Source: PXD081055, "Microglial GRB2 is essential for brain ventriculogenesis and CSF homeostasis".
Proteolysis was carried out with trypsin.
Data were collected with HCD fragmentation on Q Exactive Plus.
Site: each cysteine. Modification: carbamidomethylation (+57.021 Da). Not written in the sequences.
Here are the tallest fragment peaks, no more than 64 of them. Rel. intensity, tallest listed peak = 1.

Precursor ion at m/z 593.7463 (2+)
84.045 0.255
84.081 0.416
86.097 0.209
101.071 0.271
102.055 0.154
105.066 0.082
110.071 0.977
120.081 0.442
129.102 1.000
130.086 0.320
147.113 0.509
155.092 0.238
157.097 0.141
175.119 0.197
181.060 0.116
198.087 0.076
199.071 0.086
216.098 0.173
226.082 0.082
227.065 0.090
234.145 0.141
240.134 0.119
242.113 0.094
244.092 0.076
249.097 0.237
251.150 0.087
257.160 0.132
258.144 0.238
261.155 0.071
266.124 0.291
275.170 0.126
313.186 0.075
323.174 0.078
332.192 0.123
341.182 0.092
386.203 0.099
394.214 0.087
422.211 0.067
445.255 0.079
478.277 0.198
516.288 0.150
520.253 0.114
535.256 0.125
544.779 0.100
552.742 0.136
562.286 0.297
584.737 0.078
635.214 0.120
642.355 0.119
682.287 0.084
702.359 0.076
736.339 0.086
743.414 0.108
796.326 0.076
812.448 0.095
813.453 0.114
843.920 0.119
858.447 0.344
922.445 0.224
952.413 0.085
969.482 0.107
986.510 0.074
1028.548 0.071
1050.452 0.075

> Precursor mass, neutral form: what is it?
Neutral mass: 1185.478 Da; formula: (m/z − 1.00728) × 2.

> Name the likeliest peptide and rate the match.
QDFNM(+15.99)MEQK, 0.98

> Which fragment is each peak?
{"147.113": "y1 +K", "275.170": "y2 +Q", "535.256": "y4 +ME", "682.287": "y5 +M(+15.99)", "796.326": "y6 +N", "244.092": "b2 +QD", "129.102": "y1-H2O", "130.086": "y1-NH3", "257.160": "y2-H2O", "258.144": "y2-NH3", "386.203": "y3-H2O", "226.082": "b2-H2O", "227.065": "b2-NH3", "635.214": "b5-NH3", "101.071": "a1", "216.098": "a2", "584.737": "prec-H2O(2+)", "84.045": "E-H2O immonium", "84.081": "K-NH3 immonium", "102.055": "E immonium", "120.081": "F immonium"}

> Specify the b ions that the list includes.
b2.

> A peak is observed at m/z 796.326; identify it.
For m/z 796.326, the assignment is y6: the last 6 residues (NMMEQK), charge 1+.

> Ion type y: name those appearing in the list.
y1, y2, y4, y5 and y6.